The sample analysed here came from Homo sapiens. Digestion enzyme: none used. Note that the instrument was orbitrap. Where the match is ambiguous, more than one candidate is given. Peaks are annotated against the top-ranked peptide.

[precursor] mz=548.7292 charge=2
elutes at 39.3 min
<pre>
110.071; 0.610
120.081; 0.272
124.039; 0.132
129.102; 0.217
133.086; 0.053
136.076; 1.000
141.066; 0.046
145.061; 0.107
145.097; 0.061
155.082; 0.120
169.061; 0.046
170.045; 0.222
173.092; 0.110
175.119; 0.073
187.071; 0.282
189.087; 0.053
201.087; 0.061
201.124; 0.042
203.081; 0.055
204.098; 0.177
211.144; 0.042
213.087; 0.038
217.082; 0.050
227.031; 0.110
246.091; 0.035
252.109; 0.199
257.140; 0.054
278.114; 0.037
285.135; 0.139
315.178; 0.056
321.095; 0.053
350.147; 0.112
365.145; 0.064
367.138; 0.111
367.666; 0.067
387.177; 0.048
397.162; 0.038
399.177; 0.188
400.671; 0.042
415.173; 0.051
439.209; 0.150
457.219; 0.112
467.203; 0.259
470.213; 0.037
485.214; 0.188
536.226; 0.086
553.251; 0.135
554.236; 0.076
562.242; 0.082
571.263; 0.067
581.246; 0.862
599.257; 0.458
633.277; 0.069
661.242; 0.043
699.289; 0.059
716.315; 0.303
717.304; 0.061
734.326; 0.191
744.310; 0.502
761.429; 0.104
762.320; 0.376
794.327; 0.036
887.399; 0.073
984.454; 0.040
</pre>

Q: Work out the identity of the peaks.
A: {"136.076": "immonium Y", "581.246": "b5-H2O", "110.071": "immonium H", "744.310": "b6-H2O", "599.257": "b5", "762.320": "b6", "187.071": "y2-NH3", "120.081": "immonium F", "467.203": "b4-H2O", "252.109": "int. HN", "734.326": "a6", "399.177": "int. FHN", "485.214": "b4", "204.098": "y2", "285.135": "int. FH", "457.219": "a4", "173.092": "a2", "562.242": "int. FHNY", "571.263": "a5", "201.087": "b2", "257.140": "int. FH-CO", "415.173": "int. HNY", "278.114": "int. NY", "470.213": "int. AFHN", "246.091": "int. MN"}

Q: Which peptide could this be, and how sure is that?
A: EAFHNYMNA (99%)